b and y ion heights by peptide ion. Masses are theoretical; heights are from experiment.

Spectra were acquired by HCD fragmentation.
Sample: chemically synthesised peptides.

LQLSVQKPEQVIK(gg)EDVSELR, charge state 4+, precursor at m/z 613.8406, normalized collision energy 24
<pre>
Peak: 175.119 / 2.0 y1
Peak: 242.150 / 51.0 b2
Peak: 288.203 / 4.0 y2
Peak: 355.234 / 9.0 b3
Peak: 417.246 / 2.0 y3
Peak: 442.266 / 1.0 b4
Peak: 504.278 / 13.0 y4
Peak: 545.280 / 8.0 y8²⁺
Peak: 552.625 / 1.0 y13³⁺
Peak: 576.325 / 1.0 b10²⁺
Peak: 595.323 / 2.0 y14³⁺
Peak: 601.822 / 6.0 y9²⁺
Peak: 603.346 / 7.0 y5
Peak: 617.339 / 3.0 b15³⁺
Peak: 625.859 / 2.0 b11²⁺
Peak: 638.009 / 3.0 y15³⁺
Peak: 650.362 / 2.0 b16³⁺
Peak: 651.357 / 3.0 y10²⁺
Peak: 669.393 / 1.0 b6
Peak: 671.032 / 9.0 y16³⁺
Peak: 700.043 / 39.0 y17³⁺
Peak: 718.373 / 10.0 y6
Peak: 737.737 / 100.0 y18³⁺
Peak: 780.424 / 7.0 y19³⁺
Peak: 828.434 / 8.0 y13²⁺
Peak: 847.416 / 11.0 y7
Peak: 892.481 / 3.0 y14²⁺
Peak: 956.510 / 2.0 y15²⁺
Peak: 1006.045 / 1.0 y16²⁺
Peak: 1049.561 / 2.0 y17²⁺
Peak: 1089.553 / 6.0 y8
Peak: 1202.638 / 1.0 y9
</pre>

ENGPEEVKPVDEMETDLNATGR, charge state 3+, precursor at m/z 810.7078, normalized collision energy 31
<pre>
Peak: 175.119 / 12.0 y1
Peak: 232.140 / 13.0 y2
Peak: 244.093 / 11.0 b2
Peak: 301.114 / 4.0 b3
Peak: 333.188 / 20.0 y3
Peak: 398.167 / 2.0 b4
Peak: 404.225 / 30.0 y4
Peak: 518.268 / 66.0 y5
Peak: 527.210 / 2.0 b5
Peak: 540.272 / 2.0 b10²⁺
Peak: 631.352 / 74.0 y6
Peak: 656.252 / 2.0 b6
Peak: 746.379 / 59.0 y7
Peak: 755.321 / 4.0 b7
Peak: 774.354 / 7.0 y14²⁺
Peak: 838.401 / 15.0 y15²⁺
Peak: 847.427 / 100.0 y8
Peak: 883.416 / 2.0 b8
Peak: 887.936 / 4.0 y16²⁺
Peak: 952.457 / 4.0 y17²⁺
Peak: 976.469 / 67.0 y9
Peak: 1016.978 / 2.0 y18²⁺
Peak: 1065.505 / 9.0 y19²⁺
Peak: 1079.537 / 3.0 b10
Peak: 1094.015 / 10.0 y20²⁺
Peak: 1107.510 / 19.0 y10
Peak: 1194.564 / 2.0 b11
Peak: 1236.552 / 9.0 y11
Peak: 1323.606 / 6.0 b12
Peak: 1351.579 / 10.0 y12
Peak: 1450.648 / 3.0 y13
Peak: 1547.701 / 23.0 y14
</pre>

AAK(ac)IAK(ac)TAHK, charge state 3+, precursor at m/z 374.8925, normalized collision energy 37
<pre>
Peak: 143.081 / 26.0 b2
Peak: 147.113 / 28.0 y1
Peak: 284.172 / 78.0 y2
Peak: 313.187 / 100.0 b3
Peak: 355.209 / 18.0 y3
Peak: 426.271 / 6.0 b4
Peak: 456.257 / 55.0 y4
Peak: 626.362 / 36.0 y5
Peak: 697.399 / 82.0 y6
Peak: 810.483 / 25.0 y7
</pre>

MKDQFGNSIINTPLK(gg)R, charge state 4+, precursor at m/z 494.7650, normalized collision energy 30
<pre>
Peak: 175.119 / 8.0 y1
Peak: 260.143 / 4.0 b2
Peak: 314.200 / 32.0 y4²⁺
Peak: 364.724 / 5.0 y5²⁺
Peak: 375.170 / 2.0 b3
Peak: 411.184 / 2.0 b7²⁺
Peak: 417.257 / 12.0 y2
Peak: 421.746 / 2.0 y6²⁺
Peak: 454.700 / 8.0 b8²⁺
Peak: 478.288 / 5.0 y7²⁺
Peak: 503.228 / 5.0 b4
Peak: 511.242 / 2.0 b9²⁺
Peak: 530.341 / 12.0 y3
Peak: 578.346 / 2.0 y9²⁺
Peak: 624.806 / 2.0 b11²⁺
Peak: 627.394 / 100.0 y4
Peak: 650.297 / 3.0 b5
Peak: 707.318 / 4.0 b6
Peak: 728.441 / 21.0 y5
Peak: 821.361 / 4.0 b7
Peak: 842.484 / 32.0 y6
Peak: 908.393 / 9.0 b8
Peak: 955.568 / 8.0 y7
Peak: 1021.477 / 6.0 b9
Peak: 1134.561 / 2.0 b10
</pre>

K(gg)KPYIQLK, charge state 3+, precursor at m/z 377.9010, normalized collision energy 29
<pre>
Peak: 147.113 / 22.0 y1
Peak: 251.173 / 2.0 y4²⁺
Peak: 260.197 / 18.0 y2
Peak: 381.231 / 36.0 y6²⁺
Peak: 388.255 / 27.0 y3
Peak: 445.279 / 15.0 y7²⁺
Peak: 501.340 / 37.0 y4
Peak: 631.356 / 2.0 b4
Peak: 664.403 / 21.0 y5
Peak: 744.440 / 4.0 b5
Peak: 761.456 / 100.0 y6
Peak: 889.551 / 7.0 y7
</pre>

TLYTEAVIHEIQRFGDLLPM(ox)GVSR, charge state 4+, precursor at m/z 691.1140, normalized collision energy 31
<pre>
Peak: 175.119 / 9.4 y1
Peak: 215.139 / 81.2 b2
Peak: 262.151 / 3.1 y2
Peak: 331.668 / 100.0 y6²⁺
Peak: 378.202 / 7.3 b3
Peak: 388.210 / 2.1 y7²⁺
Peak: 418.241 / 22.9 y4
Peak: 479.250 / 2.1 b4
Peak: 565.276 / 17.7 y5
Peak: 624.325 / 10.4 y16³⁺
Peak: 625.320 / 4.2 b16³⁺
Peak: 662.019 / 5.2 y17³⁺
Peak: 662.329 / 80.2 y6
Peak: 679.330 / 3.1 b6
Peak: 682.361 / 5.2 y12²⁺
Peak: 695.042 / 2.1 y18³⁺
Peak: 718.721 / 11.5 y19³⁺
Peak: 746.390 / 7.3 y13²⁺
Peak: 761.735 / 13.5 y20³⁺
Peak: 775.413 / 6.2 y7
Peak: 777.917 / 3.1 b13²⁺
Peak: 778.398 / 6.2 b7
Peak: 795.418 / 36.5 y21³⁺
Peak: 802.932 / 11.5 y14²⁺
Peak: 849.772 / 84.4 y22³⁺
Peak: 867.454 / 20.8 y15²⁺
Peak: 887.467 / 22.9 y23³⁺
Peak: 888.497 / 20.8 y8
Peak: 935.983 / 49.0 y16²⁺
Peak: 937.476 / 49.0 b16²⁺
Peak: 992.525 / 37.5 y17²⁺
Peak: 994.018 / 34.4 b17²⁺
Peak: 1028.541 / 3.1 b9
Peak: 1042.059 / 12.5 y18²⁺
Peak: 1050.560 / 10.4 b18²⁺
Peak: 1060.546 / 3.1 y10
Peak: 1077.578 / 11.5 y19²⁺
Peak: 1142.099 / 9.4 y20²⁺
Peak: 1192.623 / 3.1 y21²⁺
</pre>

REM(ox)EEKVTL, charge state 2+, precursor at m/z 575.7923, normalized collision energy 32
<pre>
Peak: 132.102 / 11.0 y1
Peak: 233.150 / 100.0 y2
Peak: 281.618 / 1.0 b4²⁺
Peak: 286.151 / 5.0 b2
Peak: 332.218 / 4.0 y3
Peak: 346.139 / 1.0 b5²⁺
Peak: 410.187 / 11.0 b6²⁺
Peak: 433.186 / 10.0 b3
Peak: 459.721 / 88.0 b7²⁺
Peak: 460.313 / 3.0 y4
Peak: 510.245 / 44.0 b8²⁺
Peak: 562.229 / 27.0 b4
Peak: 589.356 / 2.0 y5
Peak: 691.272 / 94.0 b5
Peak: 819.367 / 74.0 b6
Peak: 918.435 / 38.0 b7
Peak: 1019.483 / 1.0 b8
</pre>